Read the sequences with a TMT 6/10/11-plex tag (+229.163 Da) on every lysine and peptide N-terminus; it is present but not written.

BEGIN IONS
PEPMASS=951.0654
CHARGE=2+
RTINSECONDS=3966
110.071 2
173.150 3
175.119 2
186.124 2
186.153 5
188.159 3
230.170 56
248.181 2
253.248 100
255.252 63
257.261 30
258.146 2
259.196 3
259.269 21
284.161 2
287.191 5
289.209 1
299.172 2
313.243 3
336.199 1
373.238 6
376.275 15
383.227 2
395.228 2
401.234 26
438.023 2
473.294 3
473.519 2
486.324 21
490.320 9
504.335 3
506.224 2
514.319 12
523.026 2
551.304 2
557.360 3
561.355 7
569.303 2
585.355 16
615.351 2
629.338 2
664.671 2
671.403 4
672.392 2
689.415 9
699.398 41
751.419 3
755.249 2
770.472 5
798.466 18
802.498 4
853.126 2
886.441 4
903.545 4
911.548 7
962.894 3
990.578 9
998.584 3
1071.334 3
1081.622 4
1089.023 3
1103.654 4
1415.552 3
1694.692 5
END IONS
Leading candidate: GNIANVISTIQANK (99%)
Molecular formula: C77[13C]8H147N21[15N]2O25
Monoisotopic mass: 1900.1148 Da
Precursor mass error: +0.8 ppm
Backbone bonds with an ion: 13 of 13
Protein: Eukaryotic translation initiation factor 3 subunit M (KIW84_011694, A0A9D5BFP1)
Position in protein: 382-395
Residues the ladder does not order: none
Peak annotations: 376.275 [y1], 490.320 [y2], 561.355 [y3], 689.415 [y4], 802.498 [y5], 903.545 [y6], 990.578 [y7], 1103.654 [y8], 287.191 [b1], 401.234 [b2], 514.319 [b3], 585.355 [b4], 699.398 [b5], 798.466 [b6], 911.548 [b7], 998.584 [b8], 473.294 [y2-NH3], 671.403 [y4-H2O], 672.392 [y4-NH3], 383.227 [b2-H2O], 1081.622 [b9-H2O], 259.196 [a1], 373.238 [a2], 486.324 [a3], 557.360 [a4], 770.472 [a6], 299.172 [int(NIA)], 230.170 [tag ion]

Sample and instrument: Organism of origin: Lathyrus oleraceus subsp. oleraceus. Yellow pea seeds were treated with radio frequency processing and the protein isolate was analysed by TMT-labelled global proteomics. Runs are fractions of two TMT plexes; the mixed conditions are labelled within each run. Protein cleavage by trypsin. The mass spectrometer used for acquisition was Q Exactive.